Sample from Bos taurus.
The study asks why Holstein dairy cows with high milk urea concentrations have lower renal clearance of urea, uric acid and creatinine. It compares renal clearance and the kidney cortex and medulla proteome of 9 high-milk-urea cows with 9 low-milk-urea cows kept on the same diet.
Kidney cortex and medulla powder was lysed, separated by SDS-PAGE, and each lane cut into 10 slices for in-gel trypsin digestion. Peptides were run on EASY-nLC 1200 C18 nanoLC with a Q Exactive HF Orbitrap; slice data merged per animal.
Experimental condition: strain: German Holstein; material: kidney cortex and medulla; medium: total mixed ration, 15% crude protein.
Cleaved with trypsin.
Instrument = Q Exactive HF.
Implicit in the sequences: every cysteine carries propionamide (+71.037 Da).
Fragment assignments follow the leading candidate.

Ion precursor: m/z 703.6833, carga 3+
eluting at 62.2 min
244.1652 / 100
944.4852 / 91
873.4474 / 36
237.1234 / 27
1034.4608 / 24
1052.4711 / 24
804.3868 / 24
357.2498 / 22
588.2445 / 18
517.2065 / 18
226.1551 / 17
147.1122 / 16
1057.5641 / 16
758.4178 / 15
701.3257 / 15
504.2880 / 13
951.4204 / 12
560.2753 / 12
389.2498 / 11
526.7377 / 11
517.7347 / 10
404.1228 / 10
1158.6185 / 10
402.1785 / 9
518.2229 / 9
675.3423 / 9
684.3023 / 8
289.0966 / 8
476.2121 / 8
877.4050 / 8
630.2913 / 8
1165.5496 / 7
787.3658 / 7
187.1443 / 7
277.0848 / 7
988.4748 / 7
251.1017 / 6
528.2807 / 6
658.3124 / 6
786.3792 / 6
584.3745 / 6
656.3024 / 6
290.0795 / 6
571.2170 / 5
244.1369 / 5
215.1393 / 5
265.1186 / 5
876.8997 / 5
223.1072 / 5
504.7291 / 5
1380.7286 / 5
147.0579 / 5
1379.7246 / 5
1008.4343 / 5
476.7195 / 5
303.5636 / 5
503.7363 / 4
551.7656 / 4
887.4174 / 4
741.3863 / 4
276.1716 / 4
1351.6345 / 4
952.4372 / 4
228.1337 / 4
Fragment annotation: 147.1122 y_1+; 244.1652 y_2+; 357.2498 y_3+; 584.3745 y_5+; 758.4178 y_6+; 873.4474 y_7+; 944.4852 y_8+; 1057.5641 y_9+; 1158.6185 y_10+; 276.1716 b_2+; 389.2498 b_3+; 504.2880 b_4+; 675.3423 b_6+; 804.3868 b_7+; 951.4204 b_8+; 476.2121 b_8++; 1052.4711 b_9+; 526.7377 b_9++; 1165.5496 b_10+; 1351.6345 b_12+; 876.8997 b_15++; 226.1551 y_2-H2O+; 741.3863 y_6-NH3+; 658.3124 b_6-NH3+; 786.3792 b_7-H2O+; 787.3658 b_7-NH3+; 887.4174 b_8-CH4SO+; 988.4748 b_9-CH4SO+; 1034.4608 b_9-H2O+; 517.7347 b_9-H2O++; 518.2229 b_9-NH3++; 187.1443 int TL-CO; 215.1393 int TL; 228.1337 int NL; 277.0848 int EM[Oxidation]; 289.0966 int CN; 290.0795 int DC; 402.1785 int CNL; 404.1228 int DCN; 517.2065 int DCNL; 877.4050 b_15++ isotope
Top hit: KFLDGNEM[Oxidation]TLADCNLLPK, high
Modifications: oxidation on M8
Elemental formula: C91H149N23O30S2
Calculated monoisotopic mass: 2108.0282 Da
Matched intensity: 78%
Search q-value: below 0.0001
From protein: Chloride intracellular channel protein 4 (CLIC4, Q9XSA7)
Residues: 177-194
Organism: Bos taurus
Neutral mass: 2108.028 Da